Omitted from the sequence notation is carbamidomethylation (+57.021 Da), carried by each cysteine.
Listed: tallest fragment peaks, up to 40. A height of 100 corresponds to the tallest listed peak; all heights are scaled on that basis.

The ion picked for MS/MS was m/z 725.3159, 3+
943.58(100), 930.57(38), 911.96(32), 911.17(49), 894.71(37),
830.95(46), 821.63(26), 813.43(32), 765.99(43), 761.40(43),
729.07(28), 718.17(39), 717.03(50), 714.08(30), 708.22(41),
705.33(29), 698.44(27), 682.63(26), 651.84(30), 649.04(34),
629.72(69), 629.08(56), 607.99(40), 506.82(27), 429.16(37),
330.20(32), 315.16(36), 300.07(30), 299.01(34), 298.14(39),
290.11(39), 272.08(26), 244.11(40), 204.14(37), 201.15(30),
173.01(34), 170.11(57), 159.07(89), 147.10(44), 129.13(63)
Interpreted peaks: y1-H2O at 129.13, y1 at 147.10, Imm-W at 159.07, y2 at 244.11, b2 at 315.16, y12++ at 651.84, y14++ at 765.99, y7 at 813.43, y15-H2O++ at 821.63, y17++ at 930.57
Putative peptide: WQTVEVEGADDMESEHSPK
Match confidence: 90%
Molecular formula: C91H136N24O36S
Calculated mass: 2172.9270 Da
Explained intensity: 27%
Backbone bonds with an ion: 6 of 18
Protein: Condensin-2 complex subunit G2 (Ncapg2, Q6DFV1)
Position in protein: 70-88
Species: Mus musculus
Residues the ladder does not order: W1-Q2, T3-E5, V6-E7, G8-M12, E13-S17

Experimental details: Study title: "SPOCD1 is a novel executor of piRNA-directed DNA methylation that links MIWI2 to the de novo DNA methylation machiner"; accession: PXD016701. Sampled organism(s): Mus musculus. Recorded for this sample: material: foetal testis; time: embryonic day 16.5; genotype: wild type; treatment: benzonase; extract: anti-HA immunoprecipitation. Proteins were digested with trypsin. Measured on Orbitrap Fusion Lumos (HCD). The fragment scans are low resolution (about ±0.5 m/z).